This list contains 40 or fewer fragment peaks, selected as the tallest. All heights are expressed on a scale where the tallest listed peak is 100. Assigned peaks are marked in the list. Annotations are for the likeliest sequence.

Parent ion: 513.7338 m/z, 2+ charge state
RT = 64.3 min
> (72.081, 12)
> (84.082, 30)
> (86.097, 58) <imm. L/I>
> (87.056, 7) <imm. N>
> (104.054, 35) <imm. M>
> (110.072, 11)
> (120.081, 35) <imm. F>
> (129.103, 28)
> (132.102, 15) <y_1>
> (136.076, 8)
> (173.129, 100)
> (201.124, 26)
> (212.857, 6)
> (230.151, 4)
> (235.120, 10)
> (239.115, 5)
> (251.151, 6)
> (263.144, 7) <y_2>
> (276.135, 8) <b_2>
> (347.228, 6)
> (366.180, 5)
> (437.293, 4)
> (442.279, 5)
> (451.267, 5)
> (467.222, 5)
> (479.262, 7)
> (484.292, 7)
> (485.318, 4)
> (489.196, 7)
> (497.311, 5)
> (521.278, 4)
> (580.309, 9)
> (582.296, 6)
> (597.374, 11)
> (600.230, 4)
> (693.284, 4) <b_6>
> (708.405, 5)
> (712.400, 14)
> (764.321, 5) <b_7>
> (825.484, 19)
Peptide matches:
1) FQSDTNAML (prob. 0.95)
Mods: none
Calculated mass: 1025.4488 Da
Mass error: +4.1 ppm
Protein match: YEATS domain-containing protein 4 (YEATS4, O95619)
Protein positions: 121-129
Taxon: Homo sapiens
Stretches of unproven order: F1-Q2, S3-N6

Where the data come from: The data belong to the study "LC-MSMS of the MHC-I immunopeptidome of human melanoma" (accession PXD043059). Sample species: Homo sapiens. Recorded for this sample: extract: MHC class I immunoprecipitated peptides. Digestion enzyme: none used. Source instrument: orbitrap.